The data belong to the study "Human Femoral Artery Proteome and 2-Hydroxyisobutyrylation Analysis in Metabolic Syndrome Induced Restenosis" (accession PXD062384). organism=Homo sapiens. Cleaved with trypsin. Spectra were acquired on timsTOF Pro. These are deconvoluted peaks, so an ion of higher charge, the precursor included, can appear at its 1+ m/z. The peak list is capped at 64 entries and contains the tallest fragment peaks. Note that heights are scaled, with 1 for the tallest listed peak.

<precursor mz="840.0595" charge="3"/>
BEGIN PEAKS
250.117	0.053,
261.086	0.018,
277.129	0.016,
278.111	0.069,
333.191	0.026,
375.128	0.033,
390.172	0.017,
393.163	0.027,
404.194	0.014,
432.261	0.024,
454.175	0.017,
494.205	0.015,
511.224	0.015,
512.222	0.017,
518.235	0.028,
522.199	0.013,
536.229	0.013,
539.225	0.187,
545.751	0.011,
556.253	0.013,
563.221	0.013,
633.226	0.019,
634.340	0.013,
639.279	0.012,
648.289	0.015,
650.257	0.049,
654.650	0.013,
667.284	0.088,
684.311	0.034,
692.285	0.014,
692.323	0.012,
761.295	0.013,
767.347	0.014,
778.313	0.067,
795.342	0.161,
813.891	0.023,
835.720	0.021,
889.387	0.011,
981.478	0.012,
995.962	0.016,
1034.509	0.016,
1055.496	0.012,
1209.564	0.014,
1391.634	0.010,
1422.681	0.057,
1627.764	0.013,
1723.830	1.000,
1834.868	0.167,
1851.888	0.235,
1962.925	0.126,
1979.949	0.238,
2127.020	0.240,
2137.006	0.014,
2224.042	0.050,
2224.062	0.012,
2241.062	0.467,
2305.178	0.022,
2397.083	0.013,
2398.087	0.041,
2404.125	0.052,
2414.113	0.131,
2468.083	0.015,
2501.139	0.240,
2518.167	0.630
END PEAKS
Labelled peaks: 333.191 = y2 | 432.261 = y3 | 634.340 = y5 | 1422.681 = y13 | 813.891 = y15^2+ | 1723.830 = y16 | 1851.888 = y17 | 1979.949 = y18 | 2127.020 = y19 | 2241.062 = y20 | 2404.125 = y21 | 278.111 = b2 | 539.225 = b4 | 667.284 = b5 | 795.342 = b6 | 1834.868 = y17-NH3 | 1962.925 = y18-NH3 | 981.478 = y18-H2O^2+ | 1055.496 = y19-NH3^2+ | 2224.042 = y20-NH3 | 261.086 = b2-NH3 | 375.128 = b3-NH3 | 522.199 = b4-NH3 | 650.257 = b5-NH3 | 778.313 = b6-NH3 | 250.117 = a2 | 767.347 = a6 | 2518.167 = prec | 404.194 = int(FQQ) | 518.235 = int(NFQQ)
Best hit: NYNFQQPGFTSGTGHFTAMVWK (99%)
Molecular formula: C116H160N30O32S
Share of listed intensity explained: 82%
Protein match: Golgi-associated plant pathogenesis-related protein 1 (GLIPR2, Q9H4G4)
Protein positions: 89-110
Species: Homo sapiens
Observed mass: 2517.157 Da